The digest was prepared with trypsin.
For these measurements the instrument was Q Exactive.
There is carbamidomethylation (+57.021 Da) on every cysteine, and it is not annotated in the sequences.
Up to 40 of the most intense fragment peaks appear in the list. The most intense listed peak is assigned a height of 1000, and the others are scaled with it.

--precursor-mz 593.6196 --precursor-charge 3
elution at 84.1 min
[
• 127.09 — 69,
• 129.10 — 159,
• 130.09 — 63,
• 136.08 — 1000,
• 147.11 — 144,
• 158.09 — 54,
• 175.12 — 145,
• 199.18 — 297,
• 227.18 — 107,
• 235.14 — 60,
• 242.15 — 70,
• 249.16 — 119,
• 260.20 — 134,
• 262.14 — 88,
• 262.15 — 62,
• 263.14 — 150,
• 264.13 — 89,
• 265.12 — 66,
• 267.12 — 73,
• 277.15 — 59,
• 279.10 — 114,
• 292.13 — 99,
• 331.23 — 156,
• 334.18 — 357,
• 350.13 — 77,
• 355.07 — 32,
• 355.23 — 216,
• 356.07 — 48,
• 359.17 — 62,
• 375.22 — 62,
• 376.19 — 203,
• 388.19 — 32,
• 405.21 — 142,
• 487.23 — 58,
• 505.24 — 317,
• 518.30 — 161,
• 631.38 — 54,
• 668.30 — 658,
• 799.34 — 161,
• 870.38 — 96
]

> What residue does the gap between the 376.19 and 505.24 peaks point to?
Measured gap 129.05 versus residue mass 129.04: a match to glutamate (E).

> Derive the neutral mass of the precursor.
1777.837 Da. Working: subtract the proton mass 1.00728 from the m/z, then multiply by 3.

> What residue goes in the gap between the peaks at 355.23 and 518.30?
For a gap of 163.07, the match is tyrosine (Y), with residue mass 163.06.

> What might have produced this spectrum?
LIQYIYDAMYENSR (almost certain)

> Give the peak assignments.
y1+ at 175.12, y2+ at 262.15, y3+ at 376.19, y4+ at 505.24, y5+ at 668.30, y6+ at 799.34, y7+ at 870.38, b2+ at 227.18, b3+ at 355.23, b4+ at 518.30, b5+ at 631.38, y1-NH3+ at 158.09, y3-NH3+ at 359.17, y4-H2O+ at 487.23, a2+ at 199.18, IQ internal at 242.15, YI-CO internal at 249.16, QY-CO internal at 264.13, YI internal at 277.15, YD internal at 279.10, QY internal at 292.13, YDA internal at 350.13, IQY internal at 405.21, imm(Y) at 136.08

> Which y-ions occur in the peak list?
y1, y2, y3, y4, y5, y6 and y7.

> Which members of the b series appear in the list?
b2, b3, b4 and b5.

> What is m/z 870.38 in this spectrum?
m/z 870.38 is due to y7+, that is, the last 7 residues (AMYENSR), charge 1+.